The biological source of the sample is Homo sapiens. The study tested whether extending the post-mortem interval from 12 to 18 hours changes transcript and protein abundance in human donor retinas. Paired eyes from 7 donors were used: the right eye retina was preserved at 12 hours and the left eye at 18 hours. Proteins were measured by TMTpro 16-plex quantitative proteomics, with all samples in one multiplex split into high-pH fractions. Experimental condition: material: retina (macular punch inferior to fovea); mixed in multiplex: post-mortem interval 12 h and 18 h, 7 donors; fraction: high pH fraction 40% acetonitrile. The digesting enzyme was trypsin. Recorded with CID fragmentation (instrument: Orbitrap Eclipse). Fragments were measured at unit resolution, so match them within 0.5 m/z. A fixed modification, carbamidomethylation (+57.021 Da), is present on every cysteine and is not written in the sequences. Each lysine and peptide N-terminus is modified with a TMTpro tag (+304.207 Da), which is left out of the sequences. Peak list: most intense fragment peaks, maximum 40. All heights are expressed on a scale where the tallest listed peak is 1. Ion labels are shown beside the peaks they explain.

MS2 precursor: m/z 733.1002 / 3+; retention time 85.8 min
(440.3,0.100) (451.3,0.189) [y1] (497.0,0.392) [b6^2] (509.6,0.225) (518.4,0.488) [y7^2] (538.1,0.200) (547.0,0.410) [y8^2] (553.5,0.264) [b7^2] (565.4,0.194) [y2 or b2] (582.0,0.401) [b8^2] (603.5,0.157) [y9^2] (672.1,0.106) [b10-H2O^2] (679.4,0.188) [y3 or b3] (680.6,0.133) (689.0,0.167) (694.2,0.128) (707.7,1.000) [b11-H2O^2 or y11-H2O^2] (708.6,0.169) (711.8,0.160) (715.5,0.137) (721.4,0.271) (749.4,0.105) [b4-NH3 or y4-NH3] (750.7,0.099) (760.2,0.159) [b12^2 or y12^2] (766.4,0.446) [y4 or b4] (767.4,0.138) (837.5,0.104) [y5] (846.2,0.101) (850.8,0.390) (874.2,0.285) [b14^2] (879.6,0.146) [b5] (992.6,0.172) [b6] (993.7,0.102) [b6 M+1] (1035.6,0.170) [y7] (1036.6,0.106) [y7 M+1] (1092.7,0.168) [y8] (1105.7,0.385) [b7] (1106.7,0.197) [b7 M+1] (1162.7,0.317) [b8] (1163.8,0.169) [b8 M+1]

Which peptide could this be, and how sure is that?
1. LFNSLLLGPTASNNK, confident

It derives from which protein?
Lysine-specific demethylase 3B (KDM3B, Q7LBC6), residues 1273 to 1287.